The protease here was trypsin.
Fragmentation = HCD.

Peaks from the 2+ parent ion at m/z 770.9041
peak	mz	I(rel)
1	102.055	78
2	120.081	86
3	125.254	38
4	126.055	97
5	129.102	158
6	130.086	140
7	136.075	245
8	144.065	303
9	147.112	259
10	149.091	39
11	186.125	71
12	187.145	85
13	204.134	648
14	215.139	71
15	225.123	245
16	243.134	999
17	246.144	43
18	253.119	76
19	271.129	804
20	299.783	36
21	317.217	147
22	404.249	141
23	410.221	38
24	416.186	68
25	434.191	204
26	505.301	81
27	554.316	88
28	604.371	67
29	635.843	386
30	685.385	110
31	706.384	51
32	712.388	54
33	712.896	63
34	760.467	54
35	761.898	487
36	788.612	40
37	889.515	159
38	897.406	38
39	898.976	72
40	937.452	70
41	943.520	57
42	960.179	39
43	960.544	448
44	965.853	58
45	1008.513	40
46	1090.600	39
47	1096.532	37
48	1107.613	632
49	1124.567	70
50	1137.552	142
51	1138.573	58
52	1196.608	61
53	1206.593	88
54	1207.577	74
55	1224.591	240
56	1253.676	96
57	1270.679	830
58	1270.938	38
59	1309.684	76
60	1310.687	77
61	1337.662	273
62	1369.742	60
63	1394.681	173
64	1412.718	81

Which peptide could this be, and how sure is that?
(ac)-EVYFAERVTSLGK
Reliability: confident

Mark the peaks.
147.112 = y1, 204.134 = y2, 317.217 = y3, 404.249 = y4, 505.301 = y5, 604.371 = y6, 760.467 = y7, 889.515 = y8, 960.544 = y9, 1107.613 = y10, 554.316 = y10++, 1270.679 = y11, 635.843 = y11++, 1369.742 = y12, 685.385 = y12++, 271.129 = b2, 434.191 = b3, 937.452 = b7, 1137.552 = b9, 1224.591 = b10, 1337.662 = b11, 1394.681 = b12, 129.102 = y1-H2O, 130.086 = y1-NH3, 186.125 = y2-H2O, 943.520 = y9-NH3, 1090.600 = y10-NH3, 253.119 = b2-H2O, 416.186 = b3-H2O, 1206.593 = b10-H2O, 1207.577 = b10-NH3, 144.065 = a1, 243.134 = a2, 1309.684 = a11, 761.898 = precursor-H2O++, 102.055 = imm(E), 120.081 = imm(F), 136.075 = imm(Y), 1310.687 = a11 M+1

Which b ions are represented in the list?
b2, b3, b7, b9, b10, b11 and b12.

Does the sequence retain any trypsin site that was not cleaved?
Total missed: 1 (after R7).